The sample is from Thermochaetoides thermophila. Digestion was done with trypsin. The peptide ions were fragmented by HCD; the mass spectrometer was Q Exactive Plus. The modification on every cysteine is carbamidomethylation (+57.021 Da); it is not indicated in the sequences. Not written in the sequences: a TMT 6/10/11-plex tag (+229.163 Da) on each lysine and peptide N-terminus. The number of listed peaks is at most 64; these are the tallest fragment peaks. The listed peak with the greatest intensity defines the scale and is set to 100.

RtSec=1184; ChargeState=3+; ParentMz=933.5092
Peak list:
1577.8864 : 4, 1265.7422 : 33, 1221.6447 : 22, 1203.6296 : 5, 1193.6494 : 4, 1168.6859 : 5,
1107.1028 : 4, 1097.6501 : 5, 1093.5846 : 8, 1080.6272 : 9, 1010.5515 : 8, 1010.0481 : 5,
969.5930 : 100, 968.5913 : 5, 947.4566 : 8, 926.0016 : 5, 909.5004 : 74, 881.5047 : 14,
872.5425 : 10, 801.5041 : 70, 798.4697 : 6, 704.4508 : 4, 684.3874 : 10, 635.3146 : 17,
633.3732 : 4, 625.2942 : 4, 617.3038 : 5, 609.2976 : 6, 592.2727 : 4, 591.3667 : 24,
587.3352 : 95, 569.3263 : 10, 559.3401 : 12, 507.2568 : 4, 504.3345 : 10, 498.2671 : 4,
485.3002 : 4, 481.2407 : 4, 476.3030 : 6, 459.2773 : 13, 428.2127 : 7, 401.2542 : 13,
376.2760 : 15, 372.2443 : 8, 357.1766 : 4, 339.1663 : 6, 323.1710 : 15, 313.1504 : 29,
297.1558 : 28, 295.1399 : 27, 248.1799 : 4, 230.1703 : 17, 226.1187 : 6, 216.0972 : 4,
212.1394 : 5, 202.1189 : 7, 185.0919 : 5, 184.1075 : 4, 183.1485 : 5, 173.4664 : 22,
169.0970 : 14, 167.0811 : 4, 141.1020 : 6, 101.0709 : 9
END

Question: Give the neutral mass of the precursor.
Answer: 2797.506 Da, the result of (m/z minus 1.00728) times 3.

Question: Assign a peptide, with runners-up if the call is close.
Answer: AASQPPQPSQPSQPAQPAPLSQK - 99%

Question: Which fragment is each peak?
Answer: 101.0709 imm Q, 141.1020 PA-CO internal, 167.0811 PS-H2O internal, 169.0970 PA internal, 185.0919 PS internal, 216.0972 SQ internal, 226.1187 QP internal, 230.1703 tag ion, 295.1399 SQP-H2O internal, 297.1558 QPA internal, 313.1504 SQP internal, 323.1710 QPP internal, 372.2443 b(2), 376.2760 y(1), 401.2542 y(5)++, 459.2773 b(3), 481.2407 PSQPA internal, 485.3002 y(7)++, 504.3345 y(2), 507.2568 PPQPS internal, 559.3401 a(4), 569.3263 b(4)-H2O, 587.3352 b(4), 591.3667 y(3), 609.2976 PSQPAQ internal, 625.2942 PSQPSQ internal, 633.3732 y(10)++, 635.3146 PPQPSQ internal, 684.3874 b(5), 704.4508 y(4), 801.5041 y(5), 872.5425 y(6), 881.5047 a(7), 909.5004 b(7), 969.5930 y(7), 1080.6272 y(8)-NH3, 1093.5846 b(9), 1097.6501 y(8), 1168.6859 y(9), 1193.6494 a(10), 1203.6296 b(10)-H2O, 1221.6447 b(10), 1265.7422 y(10), 1577.8864 y(13)

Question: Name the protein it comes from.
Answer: WW domain-containing protein (CTHT_0065110, G0SG57, Chaetomium thermophilum), residues 1469 to 1491.